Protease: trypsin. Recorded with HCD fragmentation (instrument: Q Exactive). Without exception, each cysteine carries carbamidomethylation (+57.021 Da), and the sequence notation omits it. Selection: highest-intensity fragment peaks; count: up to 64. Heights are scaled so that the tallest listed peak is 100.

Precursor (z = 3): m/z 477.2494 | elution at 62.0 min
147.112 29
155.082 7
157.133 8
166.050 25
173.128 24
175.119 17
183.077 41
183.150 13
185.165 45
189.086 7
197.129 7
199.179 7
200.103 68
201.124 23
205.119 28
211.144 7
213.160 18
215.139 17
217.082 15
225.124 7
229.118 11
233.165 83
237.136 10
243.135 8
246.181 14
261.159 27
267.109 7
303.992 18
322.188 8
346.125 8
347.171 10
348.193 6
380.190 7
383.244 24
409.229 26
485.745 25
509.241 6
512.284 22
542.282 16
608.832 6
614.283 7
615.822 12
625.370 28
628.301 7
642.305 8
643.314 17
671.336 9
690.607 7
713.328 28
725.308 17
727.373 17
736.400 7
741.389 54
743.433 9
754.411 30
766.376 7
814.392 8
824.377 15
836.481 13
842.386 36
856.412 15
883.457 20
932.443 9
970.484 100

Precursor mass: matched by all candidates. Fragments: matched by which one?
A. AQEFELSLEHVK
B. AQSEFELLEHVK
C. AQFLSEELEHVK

The answer is C, AQFLSEELEHVK. Count the b and y ions that match: 8 for A, 8 for B and 13 for C.

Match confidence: confident, 99%
Fragment annotation: 147.112: y1 | 246.181: y2 | 383.244: y3 | 512.284: y4 | 625.370: y5 | 754.411: y6 | 883.457: y7 | 970.484: y8 | 485.745: y8(2+) | 542.282: y9(2+) | 615.822: y10(2+) | 200.103: b2 | 347.171: b3 | 736.400: y6-18 | 671.336: y11-17(2+) | 183.077: b2-17 | 346.125: int(SEE) | 348.193: int(FLS) | 380.190: int(LEH)